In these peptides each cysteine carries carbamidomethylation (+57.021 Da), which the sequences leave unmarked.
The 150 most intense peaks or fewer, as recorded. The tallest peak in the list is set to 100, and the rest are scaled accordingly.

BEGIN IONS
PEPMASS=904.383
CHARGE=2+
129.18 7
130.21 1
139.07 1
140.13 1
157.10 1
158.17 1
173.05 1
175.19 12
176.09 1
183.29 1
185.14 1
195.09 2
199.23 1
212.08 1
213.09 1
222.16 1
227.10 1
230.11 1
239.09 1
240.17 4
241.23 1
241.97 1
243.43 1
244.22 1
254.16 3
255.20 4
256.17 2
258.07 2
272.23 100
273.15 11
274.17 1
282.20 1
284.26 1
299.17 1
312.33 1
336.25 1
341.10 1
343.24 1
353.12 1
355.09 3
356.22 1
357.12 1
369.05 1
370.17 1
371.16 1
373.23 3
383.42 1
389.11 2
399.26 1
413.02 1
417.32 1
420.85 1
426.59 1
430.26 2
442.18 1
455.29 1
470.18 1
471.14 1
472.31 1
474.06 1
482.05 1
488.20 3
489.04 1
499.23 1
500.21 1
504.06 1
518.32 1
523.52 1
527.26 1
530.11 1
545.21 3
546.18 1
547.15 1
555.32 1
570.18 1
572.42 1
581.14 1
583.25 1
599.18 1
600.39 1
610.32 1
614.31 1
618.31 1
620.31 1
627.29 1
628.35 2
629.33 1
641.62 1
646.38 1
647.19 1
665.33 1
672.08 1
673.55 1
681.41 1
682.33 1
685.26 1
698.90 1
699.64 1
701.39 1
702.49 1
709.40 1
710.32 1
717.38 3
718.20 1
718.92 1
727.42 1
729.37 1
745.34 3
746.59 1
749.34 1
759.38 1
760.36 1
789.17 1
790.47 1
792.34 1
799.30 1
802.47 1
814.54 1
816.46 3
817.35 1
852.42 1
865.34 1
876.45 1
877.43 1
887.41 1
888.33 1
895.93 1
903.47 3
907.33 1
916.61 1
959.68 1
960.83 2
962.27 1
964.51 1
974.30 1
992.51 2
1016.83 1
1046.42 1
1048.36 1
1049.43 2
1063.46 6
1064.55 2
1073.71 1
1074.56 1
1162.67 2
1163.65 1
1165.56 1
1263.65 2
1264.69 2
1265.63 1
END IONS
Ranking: {"KEDGDTVCSGPGMSDPR": "99%"}
Modifications: only the fixed ones
Formula: C70H114N22O30S2
Calculated monoisotopic mass: 1806.7513 Da
Explained intensity: 53%
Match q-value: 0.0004
Taxon: Rattus norvegicus
Precursor neutral mass: 1806.751 Da
Marked peaks: 175.19 y1, 240.17 b2-H2O, 254.16 y2-H2O, 255.20 y2-NH3, 272.23 y2, 355.09 b3-H2O, 373.23 b3, 545.21 b5, 546.18 b5 isotope, 717.38 a7, 745.34 b7, 816.46 y8, 817.35 y8 isotope, 1049.43 b10, 1063.46 y10, 1064.55 y10 isotope, 1162.67 y11, 1163.65 y11 isotope

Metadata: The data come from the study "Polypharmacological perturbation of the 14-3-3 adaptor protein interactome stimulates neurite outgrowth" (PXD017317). Sample origin: Rattus norvegicus. Experimental condition: material: cortical neuron lysate; time: 7 days in vitro; extract: GST-14-3-3 epsilon pull-down. Proteins were proteolysed with trypsin. Instrument = Orbitrap Fusion. Fragment masses are of low resolution, good to about 0.5 m/z.